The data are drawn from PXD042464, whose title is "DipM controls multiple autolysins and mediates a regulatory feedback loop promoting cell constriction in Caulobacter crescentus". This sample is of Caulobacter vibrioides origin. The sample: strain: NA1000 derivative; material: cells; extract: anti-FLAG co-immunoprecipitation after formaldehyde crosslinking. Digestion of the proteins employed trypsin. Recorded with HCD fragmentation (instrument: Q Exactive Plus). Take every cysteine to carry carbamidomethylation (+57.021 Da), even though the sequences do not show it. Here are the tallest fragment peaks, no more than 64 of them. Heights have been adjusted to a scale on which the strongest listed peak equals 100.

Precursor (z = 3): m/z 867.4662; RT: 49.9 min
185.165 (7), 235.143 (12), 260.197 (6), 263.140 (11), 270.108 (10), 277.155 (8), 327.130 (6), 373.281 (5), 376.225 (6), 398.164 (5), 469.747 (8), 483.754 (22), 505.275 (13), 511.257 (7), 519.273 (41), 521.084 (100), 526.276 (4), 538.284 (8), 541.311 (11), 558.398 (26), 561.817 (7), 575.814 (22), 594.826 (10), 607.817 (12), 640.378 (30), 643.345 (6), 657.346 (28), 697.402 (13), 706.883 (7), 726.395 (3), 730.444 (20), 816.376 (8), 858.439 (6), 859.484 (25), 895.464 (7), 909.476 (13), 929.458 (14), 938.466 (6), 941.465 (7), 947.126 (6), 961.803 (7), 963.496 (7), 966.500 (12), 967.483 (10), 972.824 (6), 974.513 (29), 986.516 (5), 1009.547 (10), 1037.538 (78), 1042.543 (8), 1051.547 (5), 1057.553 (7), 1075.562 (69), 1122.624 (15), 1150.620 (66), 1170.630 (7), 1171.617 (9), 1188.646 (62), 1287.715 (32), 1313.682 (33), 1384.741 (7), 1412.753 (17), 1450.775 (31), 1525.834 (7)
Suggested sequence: VRDVAVGPDGAIYVLTDEGDGKLIK [very high, 99%]
Modifications: none
Monoisotopic mass: 2599.3857 Da
Precursor mass error: -3.4 ppm
Cleavages seen: 16 of 24
Protein match: Glucose / sorbosone dehydrogenase (CCNA_01575, A0A0H3C7S1)
Organism: Caulobacter vibrioides
Observed mass: 2599.377 Da
Peak labels: 1037.538 is b11 | 1075.562 is y10 | 1150.620 is b12 | 1188.646 is y11 | 519.273 is b11 2+ | 1313.682 is b13 | 1287.715 is y12 | 1450.775 is y13 | 640.378 is b6 | 974.513 is y9 | 657.346 is b13 2+ | 558.398 is y5 | 859.484 is y8 | 575.814 is b12 2+ | 483.754 is b10 2+ | 730.444 is y7 | 1412.753 is b14 | 1122.624 is a12 | 697.402 is b7 | 909.476 is b9 | 966.500 is b10 | 235.143 is internal YV-CO | 263.140 is internal YV | 541.311 is b5 | 1009.547 is a11 | 270.108 is internal GPD | 594.826 is y11 2+ | 1171.617 is y11-NH3 | 277.155 is internal IY | 538.284 is y10 2+ | 895.464 is y17-NH3 2+ | 1525.834 is b15 | 1170.630 is y11-H2O | 706.883 is b14 2+ | 1057.553 is y10-H2O | 260.197 is y2 | 327.130 is internal GPDG | 376.225 is internal IYV | 373.281 is y3